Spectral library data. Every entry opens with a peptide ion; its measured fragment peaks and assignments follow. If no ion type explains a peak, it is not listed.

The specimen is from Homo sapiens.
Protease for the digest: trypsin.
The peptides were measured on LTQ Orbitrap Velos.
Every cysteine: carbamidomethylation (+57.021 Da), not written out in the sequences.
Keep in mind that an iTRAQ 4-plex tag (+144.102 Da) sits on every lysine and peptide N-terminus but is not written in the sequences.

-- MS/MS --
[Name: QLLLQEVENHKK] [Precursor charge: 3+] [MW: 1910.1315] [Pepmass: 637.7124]
No.  peak_mz  Height  Ion
1  1282.692  104  y8-NH3
2  1171.659  158  y7
3  1042.616  103  y6
4  943.551  263  y5
5  869.516  393  b6
6  819.988  469  y11(2+)
7  814.511  354  y4
8  811.472  180  y11-NH3(2+)
9  797.484  103  y4-NH3
10  763.446  467  y10(2+)
11  740.475  316  b5
12  706.905  645  y9(2+)
13  700.469  412  y3
14  698.395  148  y9-NH3(2+)
15  650.363  247  y8(2+)
16  641.852  362  y8-NH3(2+)
17  641.357  193  y8-H2O(2+)
18  632.041  880  p-NH3(3+)
19  631.710  312  p-H2O(3+)
20  612.417  548  b4
21  586.336  181  y7(2+)
22  577.329  122  y7-H2O(2+)
23  563.409  642  y2
24  521.814  524  y6(2+)
25  499.334  1000  b3
26  472.280  230  y5(2+)
27  471.339  197  a3
28  407.759  541  y4(2+)
29  399.244  145  y4-NH3(2+)
30  386.250  554  b2
31  355.232  263  int. LLQ
32  350.737  356  y3(2+)
33  291.214  942  y1
34  273.167  774  b1
35  258.107  147  int. QE
36  245.171  177  a1
37  242.148  333  int. LQ
38  227.174  129  int. LL
39  214.154  130  int. LQ-CO
40  199.180  123  int. LL-CO
41  145.107  568  intact tag
42  110.070  238  imm H
How sure: 0.99

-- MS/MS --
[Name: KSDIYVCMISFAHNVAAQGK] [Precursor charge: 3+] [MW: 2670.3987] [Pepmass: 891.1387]
No.  peak_mz  Height  Ion
1  1398.734  91  b9
2  1285.651  141  b8
3  1273.680  209  y11
4  1154.605  87  b7
5  1039.575  95  y9
6  994.582  176  b6
7  968.540  231  y8
8  895.513  250  b5
9  885.468  98  p-NH3(3+)
10  831.482  647  y7
11  814.461  91  y7-NH3
12  743.389  149  b10(2+)
13  734.383  478  b10-H2O(2+)
14  732.450  254  b4
15  717.438  525  y6
16  699.873  160  b9(2+)
17  643.331  351  b8(2+)
18  637.337  110  y11(2+)
19  618.370  1000  y5
20  577.810  971  b7(2+)
21  547.333  504  y4
22  520.289  88  y9(2+)
23  497.795  313  b6(2+)
24  484.772  311  y8(2+)
25  476.300  174  y3
26  459.269  152  y3-NH3
27  448.256  231  b5(2+)
28  422.214  84  int. AHNV
29  417.306  103  b1
30  366.729  99  b4(2+)
31  348.237  547  y2
32  310.187  153  b3(2+)
33  291.216  334  y1
34  252.110  175  int. HN
35  209.104  98  int. AH
36  145.108  110  intact tag
37  136.076  113  imm Y
38  133.043  113  imm C(cam)
39  120.081  247  imm F
40  110.071  465  imm H
How sure: 0.99

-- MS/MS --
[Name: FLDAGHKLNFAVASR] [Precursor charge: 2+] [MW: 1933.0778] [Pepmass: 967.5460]
No.  peak_mz  Height  Ion
1  1414.797  86  y12
2  1343.752  77  y11
3  1286.740  47  y10
4  1149.675  69  y9
5  877.486  365  y8
6  785.407  48  b6
7  765.425  75  y13(2+)
8  764.405  245  y7
9  757.410  96  a6
10  752.426  52  b11(2+) M+1
11  751.920  45  b11(2+)
12  747.376  94  y7-NH3
13  716.908  72  b10(2+) M+1
14  716.399  56  b10(2+)
15  707.907  142  y12(2+)
16  672.387  57  y11(2+)
17  650.360  164  y6
18  648.348  216  b5
19  642.869  159  b9(2+)
20  591.326  166  b4
21  585.847  54  b8(2+)
22  575.345  148  y9(2+)
23  538.321  114  int. AGHK
24  529.306  67  b7(2+)
25  520.289  1000  b3
26  503.295  152  y5
27  432.258  109  y4
28  405.262  140  b2
29  375.201  49  int. LNF
30  333.186  231  y3
31  316.161  94  y3-NH3
32  292.178  562  b1
33  264.184  204  a1
34  262.151  138  y2
35  262.118  58  int. NF
36  245.124  120  y2-NH3
37  175.119  559  y1
38  158.092  151  y1-NH3
39  145.108  725  intact tag
40  120.081  75  imm F
41  112.087  53  imm R-NH3
42  110.071  227  imm H
How sure: 0.99